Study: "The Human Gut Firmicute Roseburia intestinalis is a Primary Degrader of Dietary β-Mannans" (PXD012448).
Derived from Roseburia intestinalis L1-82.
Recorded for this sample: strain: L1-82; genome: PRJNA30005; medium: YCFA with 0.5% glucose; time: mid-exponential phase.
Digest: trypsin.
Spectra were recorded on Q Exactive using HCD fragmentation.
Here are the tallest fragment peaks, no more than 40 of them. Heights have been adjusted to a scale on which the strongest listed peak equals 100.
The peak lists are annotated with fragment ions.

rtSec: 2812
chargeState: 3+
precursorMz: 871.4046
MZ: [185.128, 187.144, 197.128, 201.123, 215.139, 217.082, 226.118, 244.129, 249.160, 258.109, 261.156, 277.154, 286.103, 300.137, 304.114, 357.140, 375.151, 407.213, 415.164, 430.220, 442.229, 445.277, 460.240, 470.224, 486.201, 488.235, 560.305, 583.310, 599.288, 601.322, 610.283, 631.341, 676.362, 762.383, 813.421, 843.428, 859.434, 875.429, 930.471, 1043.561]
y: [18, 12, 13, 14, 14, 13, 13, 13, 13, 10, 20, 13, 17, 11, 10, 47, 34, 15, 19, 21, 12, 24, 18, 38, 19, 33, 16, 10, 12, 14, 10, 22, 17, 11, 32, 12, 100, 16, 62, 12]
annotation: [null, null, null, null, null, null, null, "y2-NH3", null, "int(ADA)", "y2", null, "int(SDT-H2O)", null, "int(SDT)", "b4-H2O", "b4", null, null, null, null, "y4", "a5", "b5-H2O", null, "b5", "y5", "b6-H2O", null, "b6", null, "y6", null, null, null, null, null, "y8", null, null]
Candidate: ASDTIISAASC[Carbamidomethyl]TTNC[Carbamidomethyl]LAPM[Oxidation]ADALNK 90%
Mods: carbamidomethylation on C11, carbamidomethylation on C15 and oxidation on M19; Chemical formula: C105H178N30O41S3; Error: -0.3 ppm; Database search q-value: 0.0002; Protein: Glyceraldehyde-3-phosphate dehydrogenase (gap, C7GDN3); Location: 143-167; Order not shown by the fragments: A1-T4, S7-A17, P18-M19, A22-L23, N24-K25